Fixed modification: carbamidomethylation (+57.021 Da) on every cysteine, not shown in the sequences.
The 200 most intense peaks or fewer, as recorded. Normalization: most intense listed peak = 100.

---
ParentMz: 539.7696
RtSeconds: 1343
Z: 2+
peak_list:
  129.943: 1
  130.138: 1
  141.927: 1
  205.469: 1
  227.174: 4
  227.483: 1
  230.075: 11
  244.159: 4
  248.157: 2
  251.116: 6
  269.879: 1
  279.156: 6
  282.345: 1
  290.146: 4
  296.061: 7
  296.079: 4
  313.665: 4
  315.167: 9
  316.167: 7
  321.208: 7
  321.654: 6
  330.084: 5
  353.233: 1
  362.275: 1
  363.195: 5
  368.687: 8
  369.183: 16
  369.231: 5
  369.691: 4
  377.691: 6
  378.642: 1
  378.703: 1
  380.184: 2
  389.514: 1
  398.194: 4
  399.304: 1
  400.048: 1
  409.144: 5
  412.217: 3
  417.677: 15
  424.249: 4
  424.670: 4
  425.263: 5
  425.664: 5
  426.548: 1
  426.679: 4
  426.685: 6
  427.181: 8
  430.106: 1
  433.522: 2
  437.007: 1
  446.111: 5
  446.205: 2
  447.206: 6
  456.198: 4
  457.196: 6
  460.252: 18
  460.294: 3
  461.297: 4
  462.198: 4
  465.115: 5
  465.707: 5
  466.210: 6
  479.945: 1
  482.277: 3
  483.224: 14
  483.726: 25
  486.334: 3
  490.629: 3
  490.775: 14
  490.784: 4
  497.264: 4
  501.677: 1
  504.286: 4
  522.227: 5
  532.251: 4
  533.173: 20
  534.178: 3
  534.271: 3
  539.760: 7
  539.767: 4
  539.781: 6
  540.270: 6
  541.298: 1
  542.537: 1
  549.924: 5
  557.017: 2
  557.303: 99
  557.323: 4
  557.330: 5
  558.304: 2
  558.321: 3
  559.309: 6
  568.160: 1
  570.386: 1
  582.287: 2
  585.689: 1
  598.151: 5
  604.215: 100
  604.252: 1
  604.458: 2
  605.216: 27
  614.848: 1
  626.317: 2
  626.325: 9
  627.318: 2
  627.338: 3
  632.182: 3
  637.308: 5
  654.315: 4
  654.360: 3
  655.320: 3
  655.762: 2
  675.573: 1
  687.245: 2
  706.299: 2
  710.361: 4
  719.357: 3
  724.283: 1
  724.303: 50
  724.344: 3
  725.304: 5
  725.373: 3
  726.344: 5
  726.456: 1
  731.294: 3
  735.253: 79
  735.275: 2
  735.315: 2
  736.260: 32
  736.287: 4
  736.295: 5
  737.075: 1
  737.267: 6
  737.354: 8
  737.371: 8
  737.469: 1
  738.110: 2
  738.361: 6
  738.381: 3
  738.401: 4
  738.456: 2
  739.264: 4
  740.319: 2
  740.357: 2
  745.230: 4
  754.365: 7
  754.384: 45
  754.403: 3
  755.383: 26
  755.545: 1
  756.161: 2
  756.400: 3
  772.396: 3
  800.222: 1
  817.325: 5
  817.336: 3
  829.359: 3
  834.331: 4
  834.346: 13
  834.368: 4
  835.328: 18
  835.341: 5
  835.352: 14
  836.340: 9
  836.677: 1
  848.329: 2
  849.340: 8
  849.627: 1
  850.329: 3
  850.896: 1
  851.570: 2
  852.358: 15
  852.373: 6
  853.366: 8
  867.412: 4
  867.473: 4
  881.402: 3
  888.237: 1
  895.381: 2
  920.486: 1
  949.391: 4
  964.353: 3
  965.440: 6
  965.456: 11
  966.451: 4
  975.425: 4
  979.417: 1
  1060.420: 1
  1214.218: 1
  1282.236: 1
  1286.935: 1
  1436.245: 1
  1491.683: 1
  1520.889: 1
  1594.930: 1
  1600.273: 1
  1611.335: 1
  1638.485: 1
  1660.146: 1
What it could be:
1) LLQS(ph)PPSTR (prob. 0.99)
Precursor mass error: +2.5 ppm
Intensity explained: 33%
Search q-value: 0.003
Protein match: Angiomotin (AMOT, Q4VCS5)
Organism: Homo sapiens
Matched peaks: 227.174 b2, 279.156 y5^2+, 313.665 y6-H3PO4^2+, 363.195 y3, 377.691 y7-H3PO4^2+, 409.144 int(LQS(ph)), 417.677 y7-H2O^2+, 424.249 b4-H3PO4, 426.685 y7^2+, 460.252 y4, 483.224 y8^2+, 490.784 parent-H3PO4^2+, 522.227 b4, 539.767 parent^2+, 557.303 y5, 558.304 y5 iso1, 626.325 y6-H3PO4, 706.299 y6-H2O, 724.303 y6, 725.304 y6 iso1, 754.384 y7-H3PO4, 755.383 y7-H3PO4 iso1, 834.346 y7-H2O, 835.328 y7-NH3, 852.358 y7, 853.366 y7 iso1, 867.473 y8-H3PO4, 965.440 y8, 966.451 y8 iso1

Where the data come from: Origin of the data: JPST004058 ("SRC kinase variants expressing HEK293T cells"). The biological material was derived from Homo sapiens. Recorded for this sample: strain: HEK293T; material: cell lysate; extract: TiO2 phosphopeptide enrichment. Digest: trypsin.